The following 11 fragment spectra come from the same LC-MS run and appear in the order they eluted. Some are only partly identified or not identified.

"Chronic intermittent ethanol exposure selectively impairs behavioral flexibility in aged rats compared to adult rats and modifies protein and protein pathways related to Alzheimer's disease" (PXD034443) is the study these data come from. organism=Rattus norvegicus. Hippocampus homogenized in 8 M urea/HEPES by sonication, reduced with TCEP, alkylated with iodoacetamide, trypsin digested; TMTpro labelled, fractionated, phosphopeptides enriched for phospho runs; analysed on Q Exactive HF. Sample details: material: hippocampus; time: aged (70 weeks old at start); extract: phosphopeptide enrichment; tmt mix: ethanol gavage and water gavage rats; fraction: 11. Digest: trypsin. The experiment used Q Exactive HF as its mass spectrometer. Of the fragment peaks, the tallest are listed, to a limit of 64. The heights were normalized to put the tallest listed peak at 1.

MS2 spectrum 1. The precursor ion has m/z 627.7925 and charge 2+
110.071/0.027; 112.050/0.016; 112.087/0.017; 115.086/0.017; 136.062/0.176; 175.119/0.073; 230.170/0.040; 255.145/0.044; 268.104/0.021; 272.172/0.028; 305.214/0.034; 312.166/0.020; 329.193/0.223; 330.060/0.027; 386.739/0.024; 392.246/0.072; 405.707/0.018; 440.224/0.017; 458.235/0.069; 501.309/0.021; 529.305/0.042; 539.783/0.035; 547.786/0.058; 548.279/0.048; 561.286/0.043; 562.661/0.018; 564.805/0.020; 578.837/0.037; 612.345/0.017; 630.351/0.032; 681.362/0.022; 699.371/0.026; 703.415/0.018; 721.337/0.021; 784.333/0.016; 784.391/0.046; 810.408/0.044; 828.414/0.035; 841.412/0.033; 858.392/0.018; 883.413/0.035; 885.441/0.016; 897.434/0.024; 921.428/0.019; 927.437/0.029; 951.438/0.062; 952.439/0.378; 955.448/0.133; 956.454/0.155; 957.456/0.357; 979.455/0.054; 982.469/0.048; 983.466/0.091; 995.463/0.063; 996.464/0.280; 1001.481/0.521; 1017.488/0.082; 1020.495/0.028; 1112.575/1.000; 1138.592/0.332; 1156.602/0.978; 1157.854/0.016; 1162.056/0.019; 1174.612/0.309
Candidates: {"(tmtpro)-SHTS(ph)EGPR": "strong, 90%"}
Formula: C42[13C]7H81N14[15N]2O20P
Calculated mass: 1253.5726 Da
Peak labels: 175.12 (y1); 272.17 (y2); 329.19 (y3); 458.24 (y4); 392.25 (b1); 529.31 (b2); 630.35 (b3); 255.15 (y2-NH3); 312.17 (y3-NH3); 440.22 (y4-H2O); 612.35 (b3-H2O); 699.37 (b4-H3PO4); 828.41 (b5-H3PO4); 885.44 (b6-H3PO4); 501.31 (a2); 110.07 (imm(H)); 112.09 (imm(R-NH3)); 305.21 (cleaved tag)

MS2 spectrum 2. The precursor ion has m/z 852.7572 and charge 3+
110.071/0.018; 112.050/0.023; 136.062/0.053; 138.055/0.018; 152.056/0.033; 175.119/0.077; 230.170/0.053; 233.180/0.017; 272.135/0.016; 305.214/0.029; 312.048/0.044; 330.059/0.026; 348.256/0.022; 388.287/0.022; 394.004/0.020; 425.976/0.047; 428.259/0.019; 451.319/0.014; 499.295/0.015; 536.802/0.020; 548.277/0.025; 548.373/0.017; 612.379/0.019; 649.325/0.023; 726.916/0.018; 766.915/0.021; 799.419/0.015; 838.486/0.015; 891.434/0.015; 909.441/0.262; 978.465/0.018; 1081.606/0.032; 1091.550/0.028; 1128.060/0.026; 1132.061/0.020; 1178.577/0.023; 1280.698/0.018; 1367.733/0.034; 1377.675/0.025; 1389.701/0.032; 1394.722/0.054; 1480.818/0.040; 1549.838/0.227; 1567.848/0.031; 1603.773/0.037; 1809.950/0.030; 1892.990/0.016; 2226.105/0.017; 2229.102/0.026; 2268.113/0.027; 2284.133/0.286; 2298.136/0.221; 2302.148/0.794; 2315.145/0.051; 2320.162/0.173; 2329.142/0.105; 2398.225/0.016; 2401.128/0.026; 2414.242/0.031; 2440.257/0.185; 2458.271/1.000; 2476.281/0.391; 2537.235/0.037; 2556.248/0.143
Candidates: {"(tmtpro)-GHLSRPEAQSLS(ph)PYTTSANR": "very strong, 99%"}
Formula: C99[13C]7H172N31[15N]2O38P
Calculated mass: 2555.2454 Da
Peak labels: 175.12 (y1); 548.28 (y5); 649.33 (y6); 909.44 (y8); 499.30 (b2); 612.38 (b3); 428.26 (b5^2); 1081.61 (b7); 1280.70 (b9); 1367.73 (b10); 1480.82 (b11); 2268.11 (b18); 272.14 (y2-NH3); 891.43 (y8-H2O); 978.47 (y9-H3PO4); 1091.55 (y10-H3PO4); 1178.58 (y11-H3PO4); 1377.68 (y13-H3PO4); 1603.77 (y15-H3PO4); 838.49 (b5-NH3); 1549.84 (b12-H3PO4); 1809.95 (b14-H3PO4); 2556.25 (precursor); 110.07 (imm(H)); 305.21 (cleaved tag)

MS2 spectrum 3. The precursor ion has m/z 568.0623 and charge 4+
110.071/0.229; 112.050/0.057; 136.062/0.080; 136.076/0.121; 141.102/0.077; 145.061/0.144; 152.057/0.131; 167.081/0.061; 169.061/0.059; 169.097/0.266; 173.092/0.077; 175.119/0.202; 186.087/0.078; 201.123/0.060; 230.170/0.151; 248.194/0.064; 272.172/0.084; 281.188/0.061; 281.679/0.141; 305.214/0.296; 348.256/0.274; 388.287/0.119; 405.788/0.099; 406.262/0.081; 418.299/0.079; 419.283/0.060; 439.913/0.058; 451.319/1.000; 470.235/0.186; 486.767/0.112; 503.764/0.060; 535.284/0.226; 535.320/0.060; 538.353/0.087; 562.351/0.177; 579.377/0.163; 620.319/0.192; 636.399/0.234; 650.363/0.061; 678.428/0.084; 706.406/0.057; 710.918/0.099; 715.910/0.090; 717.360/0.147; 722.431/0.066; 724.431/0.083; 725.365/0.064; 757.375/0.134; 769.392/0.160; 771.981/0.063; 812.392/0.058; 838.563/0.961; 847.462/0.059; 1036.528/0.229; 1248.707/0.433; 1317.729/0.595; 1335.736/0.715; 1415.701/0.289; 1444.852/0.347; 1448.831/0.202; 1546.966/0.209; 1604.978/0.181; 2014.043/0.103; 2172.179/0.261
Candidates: {"(tmtpro)-TK(tmtpro)PS(ph)EDSLSGQK(tmtpro)": "strong, 90%", "(tmtpro)-TK(tmtpro)PSEDS(ph)LSGQK(tmtpro)": "very weak, 10%"}
These differ only in where the modification sits.
Formula: C76[13C]21H165N18[15N]6O34P
Calculated mass: 2268.2184 Da
Peak labels (top candidate): 451.32 (y1); 579.38 (y2); 636.40 (y3); 406.26 (b1); 838.56 (b2); 717.36 (b7^2); 562.35 (y2-NH3); 281.68 (y2-NH3^2); 706.41 (y4-NH3); 1248.71 (b6-H3PO4); 1335.74 (b7-H3PO4); 1415.70 (b7-H2O); 1448.83 (b8-H3PO4); 145.06 (internal SG); 186.09 (internal GQ); 201.12 (internal SL); 305.21 (cleaved tag)

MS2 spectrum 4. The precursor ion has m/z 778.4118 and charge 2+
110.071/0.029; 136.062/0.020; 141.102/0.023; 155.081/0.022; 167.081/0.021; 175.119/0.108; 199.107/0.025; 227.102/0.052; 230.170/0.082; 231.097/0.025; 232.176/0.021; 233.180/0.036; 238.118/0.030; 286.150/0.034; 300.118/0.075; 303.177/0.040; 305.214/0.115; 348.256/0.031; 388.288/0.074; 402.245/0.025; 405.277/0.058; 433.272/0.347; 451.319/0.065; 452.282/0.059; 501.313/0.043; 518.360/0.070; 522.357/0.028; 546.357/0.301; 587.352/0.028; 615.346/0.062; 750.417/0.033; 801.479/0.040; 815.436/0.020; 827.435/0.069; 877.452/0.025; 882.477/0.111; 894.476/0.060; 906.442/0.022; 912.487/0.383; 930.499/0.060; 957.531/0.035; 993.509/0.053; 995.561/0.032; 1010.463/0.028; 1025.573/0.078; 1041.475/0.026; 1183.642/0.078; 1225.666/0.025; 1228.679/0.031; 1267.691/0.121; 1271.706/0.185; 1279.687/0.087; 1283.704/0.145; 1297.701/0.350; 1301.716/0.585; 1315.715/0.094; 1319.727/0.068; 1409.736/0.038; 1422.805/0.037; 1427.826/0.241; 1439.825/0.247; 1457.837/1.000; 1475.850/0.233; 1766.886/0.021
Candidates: {"(tmtpro)-QIPGTS(ph)SVVQR": "weak, 55%", "(tmtpro)-QIPGTSS(ph)VVQR": "weak, 45%"}
These differ only in where the modification sits.
Peak labels (top candidate): 175.12 (y1); 303.18 (y2); 402.25 (y3); 501.31 (y4); 1010.46 (y9); 433.27 (b1); 546.36 (b2); 801.48 (b5); 286.15 (y2-NH3); 815.44 (y8-H3PO4); 912.49 (y9-H3PO4); 1025.57 (y10-H3PO4); 957.53 (b7-H3PO4); 405.28 (a1); 518.36 (a2); 305.21 (cleaved tag)

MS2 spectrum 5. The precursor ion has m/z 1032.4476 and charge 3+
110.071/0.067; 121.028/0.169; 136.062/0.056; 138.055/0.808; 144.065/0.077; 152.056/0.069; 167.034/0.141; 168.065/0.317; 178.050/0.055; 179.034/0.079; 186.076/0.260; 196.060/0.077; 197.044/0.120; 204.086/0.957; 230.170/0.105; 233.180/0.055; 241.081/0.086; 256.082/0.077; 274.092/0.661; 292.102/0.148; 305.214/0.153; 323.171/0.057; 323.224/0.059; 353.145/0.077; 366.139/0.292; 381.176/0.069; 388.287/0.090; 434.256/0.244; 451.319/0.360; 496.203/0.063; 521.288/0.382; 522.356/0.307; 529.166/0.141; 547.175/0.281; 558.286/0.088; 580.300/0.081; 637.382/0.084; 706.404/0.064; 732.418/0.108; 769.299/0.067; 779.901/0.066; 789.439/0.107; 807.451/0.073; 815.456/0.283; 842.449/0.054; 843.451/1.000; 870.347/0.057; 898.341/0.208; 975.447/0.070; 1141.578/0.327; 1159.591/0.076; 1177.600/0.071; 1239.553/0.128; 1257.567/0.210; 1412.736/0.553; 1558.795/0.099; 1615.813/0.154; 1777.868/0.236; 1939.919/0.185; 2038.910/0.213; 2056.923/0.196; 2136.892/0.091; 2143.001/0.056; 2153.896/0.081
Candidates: {"(tmtpro)-ESPPQPPADDGSEEPGS(ph)ETS(ph)DAK(tmtpro)": "weak, 45%", "(tmtpro)-ESPPQPPADDGS(ph)EEPGSETS(ph)DAK(tmtpro)": "very weak, 35%", "something else": "very weak, 20%"}
These differ only in where the modification sits.
Peak labels (top candidate): 451.32 (y1); 522.36 (y2); 637.38 (y3); 434.26 (b1); 521.29 (b2); 843.45 (b5); 706.40 (y4-H3PO4); 807.45 (y5-H3PO4); 1257.57 (y9-H3PO4); 870.35 (y13-H2O^2); 815.46 (a5); 323.17 (internal PPQ); 381.18 (internal PPAD); 496.20 (internal PPADD); 305.21 (cleaved tag)

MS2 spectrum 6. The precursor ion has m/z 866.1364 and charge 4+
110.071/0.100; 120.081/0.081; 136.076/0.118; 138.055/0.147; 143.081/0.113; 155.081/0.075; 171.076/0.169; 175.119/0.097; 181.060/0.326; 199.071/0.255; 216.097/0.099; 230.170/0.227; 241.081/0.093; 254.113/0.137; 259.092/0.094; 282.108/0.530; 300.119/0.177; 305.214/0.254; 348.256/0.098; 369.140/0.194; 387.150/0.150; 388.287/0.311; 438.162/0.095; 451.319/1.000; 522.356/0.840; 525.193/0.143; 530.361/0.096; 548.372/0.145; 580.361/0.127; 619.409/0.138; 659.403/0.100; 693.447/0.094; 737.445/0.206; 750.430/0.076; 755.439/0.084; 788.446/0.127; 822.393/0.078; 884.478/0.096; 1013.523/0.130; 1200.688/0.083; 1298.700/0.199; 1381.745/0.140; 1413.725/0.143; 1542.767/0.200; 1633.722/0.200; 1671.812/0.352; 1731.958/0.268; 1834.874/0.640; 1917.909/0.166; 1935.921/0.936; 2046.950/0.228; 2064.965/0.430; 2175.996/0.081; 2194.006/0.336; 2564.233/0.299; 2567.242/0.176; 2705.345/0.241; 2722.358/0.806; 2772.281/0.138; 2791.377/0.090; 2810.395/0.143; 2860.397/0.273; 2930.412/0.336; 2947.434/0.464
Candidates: {"(ac)-S(ph)STSSS(ph)PK(tmtpro)EETYEEDREFESQAK(tmtpro)": "weak, 40%", "(ac)-SS(ph)TSSS(ph)PK(tmtpro)EETYEEDREFESQAK(tmtpro)": "very weak, 20%", "(ac)-S(ph)STSSSPK(tmtpro)EET(ph)YEEDREFESQAK(tmtpro)": "very weak, 5%", "(ac)-S(ph)STSS(ph)SPK(tmtpro)EETYEEDREFESQAK(tmtpro)": "very weak, 5%", "something else": "very weak, 30%"}
These differ only in where the modification sits.
Peak labels (top candidate): 451.32 (y1); 522.36 (y2); 737.45 (y4); 1298.70 (y8); 1413.73 (y9); 1542.77 (y10); 1671.81 (y11); 1834.87 (y12); 1935.92 (y13); 2064.97 (y14); 2194.01 (y15); 1917.91 (y13-H2O); 2046.95 (y14-H2O); 2176.00 (y15-H2O); 2705.35 (y17-H2O); 199.07 (b2-H3PO4); 300.12 (b3-H3PO4); 387.15 (b4-H3PO4); 216.10 (internal SQ); 241.08 (internal EE-H2O); 259.09 (internal EE); 530.36 (internal PK(tmtpro)); 659.40 (internal PK(tmtpro)E); 788.45 (internal PK(tmtpro)EE); 120.08 (imm(F)); 136.08 (imm(Y)); 305.21 (cleaved tag)

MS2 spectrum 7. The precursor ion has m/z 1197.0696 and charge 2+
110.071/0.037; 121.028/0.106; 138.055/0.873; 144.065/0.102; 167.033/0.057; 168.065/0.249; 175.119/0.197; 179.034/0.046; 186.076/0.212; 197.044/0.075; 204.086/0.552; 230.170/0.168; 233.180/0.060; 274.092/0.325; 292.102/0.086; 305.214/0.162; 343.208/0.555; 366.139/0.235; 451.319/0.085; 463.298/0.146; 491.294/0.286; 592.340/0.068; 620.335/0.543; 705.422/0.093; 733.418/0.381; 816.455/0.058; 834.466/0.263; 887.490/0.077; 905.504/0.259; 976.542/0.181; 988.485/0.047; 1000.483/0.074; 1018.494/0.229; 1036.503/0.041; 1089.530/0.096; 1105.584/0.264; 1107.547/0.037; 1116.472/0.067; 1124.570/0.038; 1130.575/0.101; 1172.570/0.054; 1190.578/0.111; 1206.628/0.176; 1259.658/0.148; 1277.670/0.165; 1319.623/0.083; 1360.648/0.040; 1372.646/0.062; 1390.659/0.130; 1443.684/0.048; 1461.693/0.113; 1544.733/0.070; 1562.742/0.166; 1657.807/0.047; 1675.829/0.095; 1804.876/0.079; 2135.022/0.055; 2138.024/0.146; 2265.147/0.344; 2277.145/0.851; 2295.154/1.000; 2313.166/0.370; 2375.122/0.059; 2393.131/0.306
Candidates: {"(tmtpro)-WEITAAETAPTSAYSS(ph)PAR": "moderate, 80%", "(tmtpro)-WEITAAETAPTS(ph)AYSSPAR": "very weak, 10%", "(tmtpro)-WEITAAETAPTSAYS(ph)SPAR": "very weak, 5%"}
These differ only in where the modification sits.
Peak labels (top candidate): 175.12 (y1); 343.21 (y3); 1116.47 (y10); 491.29 (b1); 620.34 (b2); 733.42 (b3); 834.47 (b4); 905.50 (b5); 976.54 (b6); 1105.58 (b7); 1206.63 (b8); 1277.67 (b9); 1018.49 (y10-H3PO4); 1089.53 (y11-H3PO4); 1190.58 (y12-H3PO4); 1319.62 (y13-H3PO4); 1390.66 (y14-H3PO4); 1461.69 (y15-H3PO4); 1562.74 (y16-H3PO4); 1675.83 (y17-H3PO4); 1804.88 (y18-H3PO4); 816.46 (b4-H2O); 887.49 (b5-H2O); 1259.66 (b9-H2O); 463.30 (a1); 592.34 (a2); 705.42 (a3); 2393.13 (precursor); 305.21 (cleaved tag)

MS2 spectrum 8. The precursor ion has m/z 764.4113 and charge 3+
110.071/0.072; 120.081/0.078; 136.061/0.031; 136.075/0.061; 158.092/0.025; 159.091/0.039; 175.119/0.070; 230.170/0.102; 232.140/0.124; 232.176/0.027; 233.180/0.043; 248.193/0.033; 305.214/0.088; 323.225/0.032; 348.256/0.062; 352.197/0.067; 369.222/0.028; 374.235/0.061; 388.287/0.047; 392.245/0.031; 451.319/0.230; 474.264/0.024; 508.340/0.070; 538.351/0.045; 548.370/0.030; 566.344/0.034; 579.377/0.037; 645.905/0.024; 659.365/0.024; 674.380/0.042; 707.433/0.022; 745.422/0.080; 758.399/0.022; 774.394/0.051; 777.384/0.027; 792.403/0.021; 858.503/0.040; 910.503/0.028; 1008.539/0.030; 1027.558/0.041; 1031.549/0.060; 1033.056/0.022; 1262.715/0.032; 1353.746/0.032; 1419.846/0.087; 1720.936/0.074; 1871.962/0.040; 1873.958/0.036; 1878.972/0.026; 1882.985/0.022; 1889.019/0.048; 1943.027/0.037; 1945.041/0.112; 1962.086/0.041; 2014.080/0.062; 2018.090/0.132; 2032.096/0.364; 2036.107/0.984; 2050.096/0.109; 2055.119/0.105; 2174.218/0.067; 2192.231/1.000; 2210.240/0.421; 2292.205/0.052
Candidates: {"(tmtpro)-S(ph)VGEDEK(tmtpro)LASLLEGR": "strong, 90%"}
Formula: C83[13C]14H166N21[15N]4O35P
Calculated mass: 2290.2067 Da
Peak labels: 175.12 (y1); 232.14 (y2); 474.26 (y4); 674.38 (y6); 745.42 (y7); 858.50 (y8); 645.91 (y9^2); 1419.85 (y10); 1720.94 (y13); 910.50 (y14^2); 158.09 (y1-NH3); 659.37 (b4-H3PO4); 774.39 (b5-H3PO4); 1962.09 (b13-H3PO4); 758.40 (precursor-H2O^3); 305.21 (cleaved tag)

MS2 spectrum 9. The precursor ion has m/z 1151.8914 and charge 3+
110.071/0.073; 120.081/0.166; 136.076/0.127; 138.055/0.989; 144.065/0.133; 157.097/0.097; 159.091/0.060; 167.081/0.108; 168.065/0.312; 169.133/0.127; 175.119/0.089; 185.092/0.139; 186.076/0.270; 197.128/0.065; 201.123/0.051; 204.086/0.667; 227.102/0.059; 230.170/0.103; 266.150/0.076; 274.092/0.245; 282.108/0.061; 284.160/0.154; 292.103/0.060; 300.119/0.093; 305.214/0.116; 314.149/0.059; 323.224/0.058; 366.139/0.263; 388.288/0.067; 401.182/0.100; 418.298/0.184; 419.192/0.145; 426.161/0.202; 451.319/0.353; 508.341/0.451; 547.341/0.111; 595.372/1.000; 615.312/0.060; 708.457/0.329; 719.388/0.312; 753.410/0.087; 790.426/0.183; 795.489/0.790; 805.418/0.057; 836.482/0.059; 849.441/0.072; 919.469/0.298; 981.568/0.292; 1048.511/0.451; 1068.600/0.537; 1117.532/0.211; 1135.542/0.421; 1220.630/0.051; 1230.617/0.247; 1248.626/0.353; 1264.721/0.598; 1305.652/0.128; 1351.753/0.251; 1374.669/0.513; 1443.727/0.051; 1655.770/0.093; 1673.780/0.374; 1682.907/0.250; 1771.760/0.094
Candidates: {"(tmtpro)-LEGDAEESLGS(ph)PSDPSFSPVSWSISGK(tmtpro)": "strong, 90%", "(tmtpro)-LEGDAEESLGSPS(ph)DPSFSPVSWSISGK(tmtpro)": "very weak, 10%"}
These differ only in where the modification sits.
Formula: C136[13C]14H232N31[15N]4O55P
Calculated mass: 3452.6522 Da
Peak labels (top candidate): 451.32 (y1); 508.34 (y2); 595.37 (y3); 708.46 (y4); 795.49 (y5); 981.57 (y6); 1068.60 (y7); 1264.72 (y9); 1351.75 (y10); 1682.91 (y13); 418.30 (b1); 547.34 (b2); 719.39 (b4); 790.43 (b5); 919.47 (b6); 1048.51 (b7); 1135.54 (b8); 1248.63 (b9); 1305.65 (b10); 1771.76 (b14); 1117.53 (b8-H2O); 1230.62 (b9-H2O); 1374.67 (b11-H3PO4); 1673.78 (b14-H3PO4); 1220.63 (a9); 157.10 (internal PS-CO); 167.08 (internal PS-H2O); 169.13 (internal PV-CO); 185.09 (internal PS); 197.13 (internal PV); 201.12 (internal SL); 266.15 (internal SPV-H2O); 282.11 (internal PSD-H2O); 284.16 (internal SPV); 300.12 (internal PSD); 419.19 (internal PSFS); 615.31 (internal PSFSPV); 120.08 (imm(F)); 159.09 (imm(W)); 305.21 (cleaved tag)

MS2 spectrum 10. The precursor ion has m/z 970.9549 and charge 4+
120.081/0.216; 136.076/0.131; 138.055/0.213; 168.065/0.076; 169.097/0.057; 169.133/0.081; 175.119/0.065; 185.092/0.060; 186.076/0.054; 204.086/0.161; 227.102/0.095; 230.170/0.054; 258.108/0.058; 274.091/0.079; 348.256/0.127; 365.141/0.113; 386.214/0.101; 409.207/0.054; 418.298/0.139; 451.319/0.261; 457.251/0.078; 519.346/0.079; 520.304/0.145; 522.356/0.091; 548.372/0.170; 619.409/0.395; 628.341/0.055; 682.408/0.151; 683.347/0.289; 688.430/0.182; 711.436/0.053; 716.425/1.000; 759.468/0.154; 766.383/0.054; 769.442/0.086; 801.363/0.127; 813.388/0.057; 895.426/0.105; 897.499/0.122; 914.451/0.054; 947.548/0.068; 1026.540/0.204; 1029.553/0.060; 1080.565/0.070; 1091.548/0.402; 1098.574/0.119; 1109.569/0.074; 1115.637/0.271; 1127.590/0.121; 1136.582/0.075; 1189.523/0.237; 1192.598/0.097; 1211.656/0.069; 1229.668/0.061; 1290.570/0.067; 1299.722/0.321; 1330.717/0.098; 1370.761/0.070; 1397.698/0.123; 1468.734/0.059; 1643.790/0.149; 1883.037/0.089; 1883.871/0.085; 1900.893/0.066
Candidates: {"(tmtpro)-LTYSQETC(cam)ENLQEMLGELFTPVET(ph)PEAPNR": "very strong, 99%"}
Formula: C158[13C]7H260N39[15N]2O60PS2
Calculated mass: 3879.7909 Da
Peak labels: 175.12 (y1); 386.21 (y3); 457.25 (y4); 683.35 (y6); 1189.52 (y10); 1290.57 (y11); 418.30 (b1); 519.35 (b2); 682.41 (b3); 769.44 (b4); 897.50 (b5); 1026.54 (b6); 1127.59 (b7); 1643.79 (b11); 1900.89 (b13); 766.38 (y7-H3PO4); 895.43 (y8-H3PO4); 1091.55 (y10-H3PO4); 1192.60 (y11-H3PO4); 1109.57 (b7-H2O); 1883.87 (b13-NH3); 120.08 (imm(F)); 136.08 (imm(Y))

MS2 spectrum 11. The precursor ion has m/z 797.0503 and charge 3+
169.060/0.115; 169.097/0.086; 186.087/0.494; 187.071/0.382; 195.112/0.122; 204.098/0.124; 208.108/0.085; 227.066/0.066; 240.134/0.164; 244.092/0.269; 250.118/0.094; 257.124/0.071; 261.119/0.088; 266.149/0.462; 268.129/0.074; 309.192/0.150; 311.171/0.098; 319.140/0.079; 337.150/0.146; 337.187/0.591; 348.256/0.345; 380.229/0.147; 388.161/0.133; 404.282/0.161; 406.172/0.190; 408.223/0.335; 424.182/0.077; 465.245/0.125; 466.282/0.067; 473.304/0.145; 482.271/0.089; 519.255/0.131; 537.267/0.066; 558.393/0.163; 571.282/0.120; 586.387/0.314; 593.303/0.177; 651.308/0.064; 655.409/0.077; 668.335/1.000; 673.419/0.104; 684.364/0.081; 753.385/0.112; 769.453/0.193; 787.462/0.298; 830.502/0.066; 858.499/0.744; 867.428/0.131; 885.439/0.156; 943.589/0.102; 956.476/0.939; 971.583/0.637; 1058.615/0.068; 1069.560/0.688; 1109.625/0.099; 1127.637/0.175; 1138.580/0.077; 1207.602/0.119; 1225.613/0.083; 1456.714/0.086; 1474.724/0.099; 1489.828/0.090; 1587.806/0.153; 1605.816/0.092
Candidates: {"(tmtpro)-VS(ph)LSNALSS(ph)PTSLPPAAAGQG": "strong, 85%", "(tmtpro)-VS(ph)LSNALSSPTS(ph)LPPAAAGQG": "very weak, 5%"}
These differ only in where the modification sits.
Formula: C90[13C]7H164N24[15N]2O39P2
Calculated mass: 2388.1300 Da
Peak labels (top candidate): 204.10 (y2); 261.12 (y3); 668.34 (y8); 404.28 (b1); 571.28 (b2); 684.36 (b3); 885.44 (b5); 956.48 (b6); 1069.56 (b7); 186.09 (y2-H2O); 187.07 (y2-NH3); 244.09 (y3-NH3); 651.31 (y8-NH3); 473.30 (b2-H3PO4); 586.39 (b3-H3PO4); 673.42 (b4-H3PO4); 753.39 (b4-H2O); 787.46 (b5-H3PO4); 867.43 (b5-H2O); 858.50 (b6-H3PO4); 971.58 (b7-H3PO4); 1058.62 (b8-H3PO4); 1138.58 (b8-H2O); 1225.61 (b9-H3PO4); 169.10 (internal PA); 195.11 (internal PP); 240.13 (internal PAA); 257.12 (internal AGQ); 266.15 (internal PPA); 311.17 (internal PAAA); 337.19 (internal PPAA); 408.22 (internal PPAAA); 465.25 (internal PPAAAG)